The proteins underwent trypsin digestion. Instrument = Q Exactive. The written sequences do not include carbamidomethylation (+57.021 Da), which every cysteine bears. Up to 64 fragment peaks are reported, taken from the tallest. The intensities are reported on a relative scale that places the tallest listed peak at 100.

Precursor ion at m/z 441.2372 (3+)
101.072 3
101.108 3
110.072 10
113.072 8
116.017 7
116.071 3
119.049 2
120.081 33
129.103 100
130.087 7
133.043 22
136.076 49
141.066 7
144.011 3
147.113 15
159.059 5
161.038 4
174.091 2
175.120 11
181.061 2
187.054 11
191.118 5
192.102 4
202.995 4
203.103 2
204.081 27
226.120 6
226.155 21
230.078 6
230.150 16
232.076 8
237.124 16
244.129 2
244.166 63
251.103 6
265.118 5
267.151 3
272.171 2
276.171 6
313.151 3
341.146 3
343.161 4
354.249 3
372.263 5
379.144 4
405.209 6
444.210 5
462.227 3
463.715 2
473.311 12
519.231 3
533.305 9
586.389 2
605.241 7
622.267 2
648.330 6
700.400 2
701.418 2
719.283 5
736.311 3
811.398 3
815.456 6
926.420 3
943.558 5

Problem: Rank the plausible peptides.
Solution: CAFKDNITKPK [almost certain, 99%]

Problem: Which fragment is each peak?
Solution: 101.108 -> imm K; 120.081 -> imm F; 129.103 -> y1-H2O; 130.087 -> y1-NH3; 133.043 -> a1; 147.113 -> y1; 204.081 -> a2; 226.155 -> y2-H2O; 232.076 -> b2; 244.166 -> y2; 343.161 -> DNI internal; 354.249 -> y3-H2O; 372.263 -> y3; 379.144 -> b3; 444.210 -> DNIT internal; 473.311 -> y4; 586.389 -> y5; 605.241 -> b5-NH3; 622.267 -> b5; 719.283 -> b6-NH3; 736.311 -> b6; 815.456 -> y7; 943.558 -> y8
Probable second peptide in the scan: TYEDYDKTER/3 at m/z 440.53, with 175.120 -> y1; 265.118 -> b2; 405.209 -> y3; 533.305 -> y4; 648.330 -> y5; 811.398 -> y6; 926.420 -> y7